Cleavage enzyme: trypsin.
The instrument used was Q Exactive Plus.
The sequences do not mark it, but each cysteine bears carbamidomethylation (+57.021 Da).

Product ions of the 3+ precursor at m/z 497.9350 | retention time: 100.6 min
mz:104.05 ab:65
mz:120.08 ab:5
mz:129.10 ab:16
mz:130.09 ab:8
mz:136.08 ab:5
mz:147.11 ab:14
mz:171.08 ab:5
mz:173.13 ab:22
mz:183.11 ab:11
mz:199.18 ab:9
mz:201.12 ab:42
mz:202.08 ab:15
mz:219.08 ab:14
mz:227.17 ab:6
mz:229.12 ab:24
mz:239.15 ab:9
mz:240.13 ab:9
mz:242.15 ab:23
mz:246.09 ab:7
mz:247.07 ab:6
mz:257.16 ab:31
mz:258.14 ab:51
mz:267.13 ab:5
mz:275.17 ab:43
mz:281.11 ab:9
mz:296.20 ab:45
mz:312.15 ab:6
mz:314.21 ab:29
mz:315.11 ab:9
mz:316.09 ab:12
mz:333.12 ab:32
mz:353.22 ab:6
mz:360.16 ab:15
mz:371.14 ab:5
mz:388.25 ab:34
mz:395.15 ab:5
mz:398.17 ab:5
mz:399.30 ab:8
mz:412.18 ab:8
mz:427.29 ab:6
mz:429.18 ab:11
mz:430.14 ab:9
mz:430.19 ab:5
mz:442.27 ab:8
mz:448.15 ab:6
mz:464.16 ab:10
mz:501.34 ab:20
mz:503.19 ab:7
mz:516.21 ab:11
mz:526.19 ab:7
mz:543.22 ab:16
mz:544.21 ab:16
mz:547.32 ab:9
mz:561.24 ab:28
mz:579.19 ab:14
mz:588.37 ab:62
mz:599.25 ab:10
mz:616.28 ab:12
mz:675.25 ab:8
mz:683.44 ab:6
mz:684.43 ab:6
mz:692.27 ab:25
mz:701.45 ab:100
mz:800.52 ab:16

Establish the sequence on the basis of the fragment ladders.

A precursor at m/z 497.9350 with charge 3+ means a neutral mass of 1490.783 Da.

Stepping through the y ions from the C-terminus, beginning from water plus a proton (19.018):
y1 147.11: +128.09 = K
y2 275.17: +128.06 = Q
y3 388.25: +113.08 = L/I
y4 501.34: +113.09 = L/I
y5 588.37: +87.03 = S
y6 701.45: +113.08 = L/I
y7 800.52: +99.07 = V
Step from the final y ion to the whole peptide (MH+): 691.27 = a stretch that the mass alone does not identify

In the b series, reading runs from the N-terminus and begins at a proton (1.007):
b2 229.12: +228.11 = tentatively D + L/I, or E + V, or M + P, order unknown
b3 360.16: +131.04 = M
b5 561.24: +201.08 = tentatively N + S, order unknown
b6 692.27: +131.03 = M

What the steps support is [228.11]M[201.08]MVLSLLQK; they leave the rest open. L = Leu or Ile.

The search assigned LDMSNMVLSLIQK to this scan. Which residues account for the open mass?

- LD: calculated 228.111, observed 228.11
- SN: calculated 201.075, observed 201.08
The peptide's calculated mass is 1490.784 Da.

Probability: 99%
Assignments:
  147.11 y1
  275.17 y2
  388.25 y3
  501.34 y4
  588.37 y5
  701.45 y6
  800.52 y7
  229.12 b2
  360.16 b3
  561.24 b5
  692.27 b6
  129.10 y1-H2O
  130.09 y1-NH3
  257.16 y2-H2O
  258.14 y2-NH3
  683.44 y6-H2O
  684.43 y6-NH3
  429.18 b4-H2O
  543.22 b5-H2O
  544.21 b5-NH3
  675.25 b6-NH3
  201.12 a2
  199.18 int(LI-CO)
  202.08 int(SN)
  219.08 int(MS)
  227.17 int(LI)
  242.15 int(IQ)
  246.09 int(NM)
  247.07 int(DM)
  296.20 int(LSL-H2O)
  314.21 int(LSL)
  315.11 int(MSN-H2O)
  333.12 int(MSN)
  427.29 int(LSLI)
  442.27 int(SLIQ)
  448.15 int(DMSN)
  464.16 int(MSNM)
  104.05 imm M